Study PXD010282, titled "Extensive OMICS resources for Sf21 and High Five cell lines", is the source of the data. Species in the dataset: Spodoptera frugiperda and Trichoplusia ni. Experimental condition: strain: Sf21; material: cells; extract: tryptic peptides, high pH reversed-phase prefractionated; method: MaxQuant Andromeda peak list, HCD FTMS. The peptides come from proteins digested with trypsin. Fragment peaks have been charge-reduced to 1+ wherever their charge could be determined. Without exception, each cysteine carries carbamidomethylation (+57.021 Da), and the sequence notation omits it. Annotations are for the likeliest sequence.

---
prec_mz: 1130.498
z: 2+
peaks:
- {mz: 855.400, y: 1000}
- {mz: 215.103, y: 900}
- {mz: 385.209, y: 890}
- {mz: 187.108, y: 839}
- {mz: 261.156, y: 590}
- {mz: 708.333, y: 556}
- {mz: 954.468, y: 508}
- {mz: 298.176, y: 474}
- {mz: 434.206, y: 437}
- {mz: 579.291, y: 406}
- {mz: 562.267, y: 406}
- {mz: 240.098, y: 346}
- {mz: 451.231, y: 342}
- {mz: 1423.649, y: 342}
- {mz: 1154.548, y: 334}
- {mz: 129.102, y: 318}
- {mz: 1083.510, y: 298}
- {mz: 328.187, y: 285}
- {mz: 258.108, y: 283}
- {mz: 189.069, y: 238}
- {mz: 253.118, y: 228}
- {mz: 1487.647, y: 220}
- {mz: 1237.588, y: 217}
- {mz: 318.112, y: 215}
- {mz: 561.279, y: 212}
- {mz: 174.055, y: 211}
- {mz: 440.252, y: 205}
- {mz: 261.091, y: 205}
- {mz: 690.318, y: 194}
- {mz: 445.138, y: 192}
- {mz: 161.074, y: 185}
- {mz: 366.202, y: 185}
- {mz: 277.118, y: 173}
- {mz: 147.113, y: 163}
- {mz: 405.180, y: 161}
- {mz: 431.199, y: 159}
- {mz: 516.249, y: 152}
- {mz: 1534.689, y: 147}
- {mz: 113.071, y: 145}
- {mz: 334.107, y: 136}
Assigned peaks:
| m/z | ion |
|---|---|
| 147.113 | y1 |
| 261.156 | y2 |
| 451.231 | y3 |
| 579.291 | y4 |
| 708.333 | y5 |
| 855.400 | y6 |
| 954.468 | y7 |
| 1083.510 | y8 |
| 1154.548 | y9 |
| 1487.647 | y12 |
| 215.103 | b2 |
| 328.187 | b3 |
| 385.209 | b4 |
| 516.249 | b5 |
| 129.102 | y1-18 |
| 434.206 | y3-17 |
| 561.279 | y4-18 |
| 562.267 | y4-17 |
| 690.318 | y5-18 |
| 1237.588 | y10-64 |
| 1423.649 | y12-64 |
| 187.108 | a2 |
| 161.074 | int(GM-28) |
| 189.069 | int(GM) |
| 240.098 | int(EQ-18) |
| 258.108 | int(EQ) |
| 261.091 | int(ME) |
| 277.118 | int(FE) |
| 318.112 | int(GME) |
| 334.107 | int(GEM(ox)) |
| 405.180 | int(FEQ) |
| 431.199 | int(LGME) |
Top candidate: DVLGMEQGEM(ox)AEVFEQW(kyn)NK, probability 0.90
Formula: C96H146N24O35S2 | Theoretical neutral mass: 2258.9824 Da | Bonds covered: 14 of 18 | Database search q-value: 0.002 | Measured neutral mass: 2258.981 Da | Order not fixed by the main ion series: D1-V2, E6-Q7, G8-M10